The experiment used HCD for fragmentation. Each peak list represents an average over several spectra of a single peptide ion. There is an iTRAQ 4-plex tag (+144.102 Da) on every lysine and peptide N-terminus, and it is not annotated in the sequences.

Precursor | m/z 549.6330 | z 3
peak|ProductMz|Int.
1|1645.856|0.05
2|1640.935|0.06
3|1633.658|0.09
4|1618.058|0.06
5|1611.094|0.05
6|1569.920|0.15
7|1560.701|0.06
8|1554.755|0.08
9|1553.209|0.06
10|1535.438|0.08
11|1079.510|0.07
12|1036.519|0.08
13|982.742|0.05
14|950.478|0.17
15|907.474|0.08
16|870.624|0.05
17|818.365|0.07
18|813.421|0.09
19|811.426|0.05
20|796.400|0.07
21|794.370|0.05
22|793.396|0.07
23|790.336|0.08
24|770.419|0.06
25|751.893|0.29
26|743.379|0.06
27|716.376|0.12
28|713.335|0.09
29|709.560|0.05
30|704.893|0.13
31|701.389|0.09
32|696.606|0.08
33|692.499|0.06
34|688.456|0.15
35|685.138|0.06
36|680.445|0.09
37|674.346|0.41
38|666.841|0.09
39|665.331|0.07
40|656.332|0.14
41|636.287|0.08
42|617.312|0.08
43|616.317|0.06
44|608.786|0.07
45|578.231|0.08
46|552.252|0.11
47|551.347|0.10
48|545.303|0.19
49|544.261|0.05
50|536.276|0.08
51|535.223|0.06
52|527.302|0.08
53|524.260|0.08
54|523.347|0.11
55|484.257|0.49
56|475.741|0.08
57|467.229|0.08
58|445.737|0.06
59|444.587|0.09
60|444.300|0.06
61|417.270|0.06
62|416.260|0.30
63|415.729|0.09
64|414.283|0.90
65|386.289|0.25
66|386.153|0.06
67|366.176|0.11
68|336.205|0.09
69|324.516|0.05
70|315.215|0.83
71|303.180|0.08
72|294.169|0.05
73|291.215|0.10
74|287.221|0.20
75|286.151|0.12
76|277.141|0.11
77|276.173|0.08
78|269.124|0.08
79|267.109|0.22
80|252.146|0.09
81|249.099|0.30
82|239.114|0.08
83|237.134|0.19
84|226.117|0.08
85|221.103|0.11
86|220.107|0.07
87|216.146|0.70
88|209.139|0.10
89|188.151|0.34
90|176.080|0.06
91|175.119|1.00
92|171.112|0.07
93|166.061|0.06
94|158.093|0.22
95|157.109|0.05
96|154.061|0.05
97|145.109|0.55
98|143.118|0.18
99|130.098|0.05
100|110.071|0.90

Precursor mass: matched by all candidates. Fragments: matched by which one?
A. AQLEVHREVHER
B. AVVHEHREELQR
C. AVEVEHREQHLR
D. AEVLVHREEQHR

Choose B, AVVHEHREELQR. Matching the b and y ions to the spectrum gives 3 for A, 16 for B, 5 for C and 3 for D.

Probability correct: 0.99
Ion assignments: 110.071 [Imm-H], 145.109 [tag ion], 157.109 [y1-H2O], 158.093 [y1-NH3], 175.119 [y1], 188.151 [a1], 209.139 [VH-CO internal], 216.146 [b1], 237.134 [VH internal], 239.114 [HE-CO internal], 249.099 [HE-H2O internal], 267.109 [HE internal], 276.173 [b4^2+], 286.151 [y2-NH3], 287.221 [a2], 294.169 [HR internal], 303.180 [y2], 315.215 [b2], 336.205 [VVH internal], 366.176 [VHE internal], 386.289 [a3], 414.283 [b3], 415.729 [y6^2+], 416.260 [y3], 417.270 [y3 iso1], 475.741 [y7-NH3^2+], 484.257 [y7^2+], 523.347 [a4], 545.303 [y4], 551.347 [b4], 552.252 [EHRE internal], 616.317 [b9^2+], 617.312 [y9^2+], 656.332 [y5-H2O], 666.841 [y10^2+], 674.346 [y5], 716.376 [y11^2+], 813.421 [y6-NH3], 950.478 [y7-NH3]